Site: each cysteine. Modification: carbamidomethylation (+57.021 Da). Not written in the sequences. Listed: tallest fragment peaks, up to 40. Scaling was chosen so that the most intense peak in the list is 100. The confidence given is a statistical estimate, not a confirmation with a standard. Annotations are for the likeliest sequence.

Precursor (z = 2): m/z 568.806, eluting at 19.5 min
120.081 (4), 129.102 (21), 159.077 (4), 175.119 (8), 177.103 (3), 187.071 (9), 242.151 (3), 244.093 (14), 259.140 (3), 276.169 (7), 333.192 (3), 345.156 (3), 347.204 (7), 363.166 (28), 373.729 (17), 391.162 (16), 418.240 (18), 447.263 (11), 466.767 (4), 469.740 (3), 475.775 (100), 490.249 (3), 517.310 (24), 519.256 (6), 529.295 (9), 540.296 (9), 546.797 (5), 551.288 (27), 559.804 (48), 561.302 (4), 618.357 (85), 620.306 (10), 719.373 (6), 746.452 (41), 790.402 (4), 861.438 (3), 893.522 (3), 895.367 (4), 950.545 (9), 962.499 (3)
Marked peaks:
y9 2+: 475.78
y6: 618.36
p-H2O 2+: 559.80
y7: 746.45
a4: 363.17
y5: 517.31
y4: 418.24
y7 2+: 373.73
b4: 391.16
b3: 244.09
y8 2+: 447.26
b6: 620.31
b2: 187.07
y9: 950.55
y10 2+: 540.30
y1: 175.12
y3: 347.20
y2: 276.17
b5: 519.26
b7: 719.37
a2: 159.08
y9-H2O 2+: 466.77
b8: 790.40
Imm-F: 120.08
y8: 893.52
b10: 962.50
y2-NH3: 259.14
VAA internal: 242.15
GFK internal: 333.19
Ranking: {"GEGFKTVAATR": "99%"}
Formula: C49H81N15O16 | Bond coverage: 10 of 10

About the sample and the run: Sample conditions: run type: standard. Fragmentation method: HCD. Source: synthetic peptides.